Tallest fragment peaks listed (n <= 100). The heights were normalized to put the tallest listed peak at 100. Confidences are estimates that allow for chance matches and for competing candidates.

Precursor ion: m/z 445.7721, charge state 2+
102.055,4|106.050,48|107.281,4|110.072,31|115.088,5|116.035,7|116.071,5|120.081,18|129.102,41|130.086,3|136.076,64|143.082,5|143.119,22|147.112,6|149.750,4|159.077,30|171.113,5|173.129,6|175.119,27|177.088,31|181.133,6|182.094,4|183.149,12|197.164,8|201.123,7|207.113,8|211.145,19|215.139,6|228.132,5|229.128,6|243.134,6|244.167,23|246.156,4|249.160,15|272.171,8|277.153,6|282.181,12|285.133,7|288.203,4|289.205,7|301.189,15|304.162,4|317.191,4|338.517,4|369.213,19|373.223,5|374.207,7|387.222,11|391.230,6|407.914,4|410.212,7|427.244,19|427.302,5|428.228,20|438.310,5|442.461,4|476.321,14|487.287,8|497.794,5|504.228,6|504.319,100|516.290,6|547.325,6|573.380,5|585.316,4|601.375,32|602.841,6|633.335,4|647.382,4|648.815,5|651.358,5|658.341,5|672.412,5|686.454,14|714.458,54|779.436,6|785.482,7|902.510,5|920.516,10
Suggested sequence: KVYIPLAS (0.95)
PTMs: none
Elemental formula: C43H71N9O11
Calculated mass: 889.5273 Da
Mass error: +2.6 ppm
Matched intensity: 51%
Bond coverage: 5 of 7
Neutral mass: 889.530 Da
Peptide ends: one end was not made by the enzyme
Order not shown by the fragments: K1-Y3
Peak assignments: b4+ = 504.319 | Imm-Y = 136.076 | b6+ = 714.458 | y1+ = 106.050 | b5+ = 601.375 | y2+ = 177.088 | y2-H2O+ = 159.077 | y4-H2O+ = 369.213 | b2-NH3+ = 211.145 | b5++ = 301.189 | YI-CO internal = 249.160 | a4+ = 476.321 | PLA internal = 282.181 | y4+ = 387.222 | b4-NH3+ = 487.287 | b7+ = 785.482 | b3-NH3+ = 374.207 | b3+ = 391.230 | YI internal = 277.153 | b3-H2O+ = 373.223 | a5+ = 573.380

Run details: The sample was sourced from Desulfofundulus sp. TPOSR. The sample: strain: TPOSR (DSM 110707); genome: GCF_011393055.1; material: cells; treatment: lactate (20 mM) as electron donor; time: mid-exponential phase. Proteolysis: trypsin. Mass spectrometer: Orbitrap Exploris 480. Fragmentation method: HCD.